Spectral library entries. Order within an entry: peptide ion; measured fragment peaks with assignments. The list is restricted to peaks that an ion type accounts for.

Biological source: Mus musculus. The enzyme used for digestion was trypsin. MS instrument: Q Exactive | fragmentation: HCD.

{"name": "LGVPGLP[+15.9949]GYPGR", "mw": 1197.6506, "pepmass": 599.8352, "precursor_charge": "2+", "mz_array": [136.076,143.118,155.082,157.097,171.113,175.118,268.166,270.181,312.167,329.193,331.668,367.233,388.208,424.252,465.247,509.344,537.340,549.282,645.304,662.327,775.411,832.432,929.486,1085.582], "intensity_array": [0.08,0.02,0.39,0.02,0.06,0.04,0.27,0.03,0.02,0.06,0.07,0.01,0.03,0.01,0.20,0.03,0.02,0.03,0.02,1.00,0.04,0.15,0.44,0.02], "assignment": ["Imm-Y","a2","internal-PG","internal-GV","b2","y1","internal-PGL","b3","y3-NH3","y3","y6²⁺","b4","y7²⁺","b5","y9²⁺","a6","b6","y5","y6-NH3","y6","y7","y8","y9","y11"]}
Confidence: 90%